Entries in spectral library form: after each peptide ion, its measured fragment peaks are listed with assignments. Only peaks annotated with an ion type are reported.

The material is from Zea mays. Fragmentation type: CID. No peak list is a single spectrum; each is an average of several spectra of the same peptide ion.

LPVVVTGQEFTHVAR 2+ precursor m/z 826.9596
296.191 [25](internal PVV) 310.207 [44](b3) 381.281 [21](a4) 395.258 [20](internal PVVV) 409.273 [61](b4)
480.347 [23](a5) 496.306 [12](internal PVVVT) 508.343 [48](b5) 583.323 [20](y5) 591.377 [15](b6-18)
609.388 [25](b6) 622.815 [14](y11^2+) 672.344 [29](y12^2+) 730.386 [28](y6) 770.407 [62](y14^2+)
794.466 [10](b8) 817.948 [20](p-18^2+) 859.427 [26](y7) 923.506 [13](b9) 987.488 [18](y8)
1044.507 [75](y9) 1145.554 [100](y10) 1244.626 [45](y11) 1343.694 [16](y12) 1344.693 [17](y12 isotope)
Assignment confidence: high, 99%